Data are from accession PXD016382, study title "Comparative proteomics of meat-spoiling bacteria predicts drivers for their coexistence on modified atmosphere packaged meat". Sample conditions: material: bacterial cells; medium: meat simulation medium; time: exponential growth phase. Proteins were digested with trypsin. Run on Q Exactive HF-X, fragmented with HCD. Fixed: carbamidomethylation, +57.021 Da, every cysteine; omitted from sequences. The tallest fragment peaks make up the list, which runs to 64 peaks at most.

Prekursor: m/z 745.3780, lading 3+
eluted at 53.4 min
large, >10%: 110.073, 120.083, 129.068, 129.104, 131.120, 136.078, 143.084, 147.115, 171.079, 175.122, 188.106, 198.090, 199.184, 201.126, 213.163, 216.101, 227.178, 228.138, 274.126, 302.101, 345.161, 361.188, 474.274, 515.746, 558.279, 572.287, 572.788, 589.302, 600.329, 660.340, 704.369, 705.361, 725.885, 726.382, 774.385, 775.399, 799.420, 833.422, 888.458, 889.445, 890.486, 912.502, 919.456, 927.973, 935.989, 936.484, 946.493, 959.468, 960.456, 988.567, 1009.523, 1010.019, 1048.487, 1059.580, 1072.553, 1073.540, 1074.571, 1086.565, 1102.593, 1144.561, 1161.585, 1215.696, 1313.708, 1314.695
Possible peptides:
* NTFGSYLHGALLAN(+0.98)NADLADR (strong, 90%)
Modified residues: deamidation on N14
Formula: C97H148N28O33
Mass error: +16.0 ppm
Bond coverage: 12 of 20
Source protein: Lipid II isoglutaminyl synthase (glutamine-hydrolyzing) subunit GatD (gatD, A0A2X0RZ09)
Residues: 186-206
Observed mass: 2233.112 Da
Peak identities:
175.12  y1
361.19  y3
474.27  y4
589.30  y5
660.34  y6
774.39  y7
960.46  y9
1073.54  y10
1314.70  y13
726.38  y14^2+
936.48  y18^2+
1010.02  y19^2+
216.10  b2
1161.59  b11
927.97  y18-NH3^2+
198.09  b2-H2O
345.16  b3-H2O
515.75  b10-H2O^2+
1144.56  b11-NH3
572.29  b11-H2O^2+
572.79  b11-NH3^2+
188.11  a2
129.07  internal GA
199.18  internal LL-CO
227.18  internal LL
110.07  imm. H
120.08  imm. F
136.08  imm. Y